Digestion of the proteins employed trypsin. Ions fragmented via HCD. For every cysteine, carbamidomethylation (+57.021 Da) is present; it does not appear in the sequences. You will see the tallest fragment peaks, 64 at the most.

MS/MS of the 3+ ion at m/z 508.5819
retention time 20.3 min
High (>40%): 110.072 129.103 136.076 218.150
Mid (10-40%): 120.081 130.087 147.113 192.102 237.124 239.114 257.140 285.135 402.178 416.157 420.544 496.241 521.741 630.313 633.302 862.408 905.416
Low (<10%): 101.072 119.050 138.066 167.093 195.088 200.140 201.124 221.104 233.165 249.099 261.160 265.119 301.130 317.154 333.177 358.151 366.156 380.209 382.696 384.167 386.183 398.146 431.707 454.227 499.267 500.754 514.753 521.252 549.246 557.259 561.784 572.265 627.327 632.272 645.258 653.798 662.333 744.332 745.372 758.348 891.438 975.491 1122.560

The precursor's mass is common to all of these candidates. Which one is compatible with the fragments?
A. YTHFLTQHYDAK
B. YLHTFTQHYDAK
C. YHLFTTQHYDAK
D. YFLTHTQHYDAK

A
Matched b and y fragment ions: 20 for A, 13 for B, 14 for C and 13 for D.

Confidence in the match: secure, 99%
What each peak is: immonium Q 101.072, immonium H 110.072, immonium F 120.081, y1-H2O 129.103, y1-NH3 130.087, immonium Y 136.076, y1 147.113, y3^2 167.093, y2-H2O 200.140, y2-NH3 201.124, y2 218.150, internal TH-H2O 221.104, internal FL-CO 233.165, a2 237.124, internal TH 239.114, internal HF-CO 257.140, internal FL 261.160, b2 265.119, internal HF 285.135, internal HY 301.130, y5^2 317.154, y3 333.177, b3-H2O 384.167, internal THF 386.183, b3 402.178, internal HYD 416.157, y10^3 420.544, y7^2 431.707, y11^3 454.227, y4 496.241, internal THFL 499.267, b8^2 514.753, a4 521.252, b4 549.246, y9^2 561.784, y10^2 630.313, y5 633.302, b10^2 653.798, b5 662.333, y6-NH3 744.332, b6-H2O 745.372, y7 862.408, b7 891.438, y8 975.491, y9 1122.560